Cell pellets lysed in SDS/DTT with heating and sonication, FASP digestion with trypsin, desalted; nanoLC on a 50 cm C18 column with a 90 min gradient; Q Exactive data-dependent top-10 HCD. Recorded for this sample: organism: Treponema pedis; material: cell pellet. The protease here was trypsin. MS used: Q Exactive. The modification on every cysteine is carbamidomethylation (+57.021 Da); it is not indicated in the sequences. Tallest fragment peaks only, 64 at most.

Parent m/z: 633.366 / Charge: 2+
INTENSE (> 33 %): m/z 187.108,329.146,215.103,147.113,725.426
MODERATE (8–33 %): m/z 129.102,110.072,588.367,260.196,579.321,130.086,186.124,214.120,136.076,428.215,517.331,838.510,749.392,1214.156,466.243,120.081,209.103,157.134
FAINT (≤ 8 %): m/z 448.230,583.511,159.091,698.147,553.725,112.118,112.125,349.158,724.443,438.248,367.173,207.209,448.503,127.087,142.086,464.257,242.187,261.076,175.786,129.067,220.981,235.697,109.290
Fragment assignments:
y1 147.113
y2 260.196
y5 517.331
y6 588.367
y7 725.426
y8 838.510
b2 215.103
b3 329.146
b4 428.215
b7 749.392
y1-H2O 129.102
y1-NH3 130.086
y2-H2O 242.187
a2 187.108
internal-AG 129.067
internal-VN-CO 186.124
internal-HA 209.103
internal-VN 214.120
internal-HAGT 367.173
internal-NVIH 464.257
imm(H) 110.072
First choice: DVNVIHAGTVIK
Confidence: secure, 99%
Modified residues: none
Molecular formula: C56H96N16O17
Share of listed intensity explained: 75%
Bonds covered: 8 of 11
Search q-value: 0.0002
Protein match: Phosphoribosylamine--glycine ligase (purD, S6A8N4)
Residues: 364-375
Observed mass: 1264.717 Da
Order not fixed by the main ion series: D1-V2, G8-V10